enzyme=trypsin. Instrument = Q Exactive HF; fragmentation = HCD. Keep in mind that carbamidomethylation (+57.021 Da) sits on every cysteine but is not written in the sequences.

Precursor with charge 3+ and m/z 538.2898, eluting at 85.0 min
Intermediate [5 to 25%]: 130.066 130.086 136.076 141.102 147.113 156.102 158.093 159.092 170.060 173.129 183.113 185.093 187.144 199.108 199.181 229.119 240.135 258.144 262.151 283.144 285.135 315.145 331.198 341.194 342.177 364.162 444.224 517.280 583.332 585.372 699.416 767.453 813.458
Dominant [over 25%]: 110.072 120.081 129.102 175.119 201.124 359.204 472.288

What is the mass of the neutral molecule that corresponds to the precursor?
1611.848 Da, where the mass equals 3 times (m/z − 1.00728).

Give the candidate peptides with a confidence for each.
DLEKWQNNLLPSR
Confidence: confident

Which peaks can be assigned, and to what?
y1-17 158.093; immonium W 159.092; y1 175.119; PS internal 185.093; a2 201.124; b2 229.119; EK-18 internal 240.135; EK internal 258.144; y2 262.151; WQ internal 315.145; y3-18 341.194; y3-17 342.177; y3 359.204; EKW internal 444.224; y4 472.288; y5 585.372; y6 699.416; y7 813.458

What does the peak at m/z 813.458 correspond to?
m/z 813.458, ion y7, the last 7 residues (NNLLPSR), charge 1+.

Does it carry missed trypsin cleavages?
1, after K4.

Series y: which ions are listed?
y1, y2, y3, y4, y5, y6 and y7.

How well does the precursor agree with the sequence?
The calculated value is m/z 538.2862, and the resulting error is +6.6 ppm.